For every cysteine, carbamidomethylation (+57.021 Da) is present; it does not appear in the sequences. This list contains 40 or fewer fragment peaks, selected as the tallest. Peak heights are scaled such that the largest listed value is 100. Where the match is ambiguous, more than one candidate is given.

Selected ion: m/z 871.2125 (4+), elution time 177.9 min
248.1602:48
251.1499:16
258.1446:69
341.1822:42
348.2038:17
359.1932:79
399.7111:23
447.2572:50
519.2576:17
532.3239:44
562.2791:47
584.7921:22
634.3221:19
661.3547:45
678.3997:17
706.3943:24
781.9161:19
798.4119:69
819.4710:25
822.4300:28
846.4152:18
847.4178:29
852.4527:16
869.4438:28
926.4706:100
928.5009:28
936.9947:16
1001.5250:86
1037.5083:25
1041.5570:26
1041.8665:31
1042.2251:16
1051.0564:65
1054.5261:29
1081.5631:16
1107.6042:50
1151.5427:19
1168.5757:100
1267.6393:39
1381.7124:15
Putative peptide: SGLTPLHLAAQEDRVNVAEVLVNQGAHVDAQTK via the M+1 peak
Estimated confidence: fairly high
Next best: -
Modified residues: none
Molecular formula: C149H246N46O50
Calculated monoisotopic mass: 3479.8121 Da
Matched intensity: 87%
Cleavages seen: 17 of 32
From protein: Ankyrin-3 (ANK3, Q12955)
Location: 696-728
Organism: Homo sapiens
Neutral mass: 3480.821 Da (M+1 peak)
Fragment assignments:
mz,ion
1168.5757,y11
926.4706,y9
1001.5250,b19^2
359.1932,b4
798.4119,y7
258.1446,b3
1051.0564,b20^2
1107.6042,b21^2
447.2572,y4
248.1602,y2
562.2791,y5
661.3547,y6
532.3239,internal PLHLA
341.1822,b4-H2O
1267.6393,y12
1054.5261,y10
869.4438,y8
928.5009,b18-NH3^2
1041.5570,y29^3
1037.5083,y10-NH3
819.4710,b8
706.3943,b7
399.7111,y7^2
584.7921,y11^2
634.3221,y12^2
1151.5427,y11-NH3
348.2038,internal PLH
519.2576,y10-NH3^2
936.9947,b18^2
251.1499,internal LH
852.4527,b24^3

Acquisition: Material from Homo sapiens was analysed. The sample: material: cell line; strain: COV318. The protein sample was treated with trypsin for digestion. Frag. method: HCD.